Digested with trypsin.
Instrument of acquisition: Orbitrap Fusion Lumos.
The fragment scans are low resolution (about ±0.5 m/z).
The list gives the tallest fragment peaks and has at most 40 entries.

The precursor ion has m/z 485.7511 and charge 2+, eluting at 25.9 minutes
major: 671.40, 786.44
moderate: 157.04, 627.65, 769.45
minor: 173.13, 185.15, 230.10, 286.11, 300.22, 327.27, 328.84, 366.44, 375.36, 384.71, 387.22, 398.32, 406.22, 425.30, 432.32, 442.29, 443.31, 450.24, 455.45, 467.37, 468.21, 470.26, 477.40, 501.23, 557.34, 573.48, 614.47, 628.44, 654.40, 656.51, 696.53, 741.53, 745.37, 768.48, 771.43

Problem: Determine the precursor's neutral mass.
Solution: By the relation M = (m/z − 1.00728) × 2, M is 969.488 Da.

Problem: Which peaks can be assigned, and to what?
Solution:
* 230.10 = y(2)
* 501.23 = y(4)
* 614.47 = y(5)
* 671.40 = y(6)
* 786.44 = y(7)
* 450.24 = y(8)++
* 185.15 = b(2)
* 300.22 = b(3)
* 470.26 = b(5)
* 741.53 = b(7)
* 654.40 = y(6)-NH3
* 768.48 = y(7)-H2O
* 769.45 = y(7)-NH3
* 157.04 = a(2)
* 442.29 = a(5)

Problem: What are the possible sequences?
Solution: ALDGLRDPN (confidence 99%)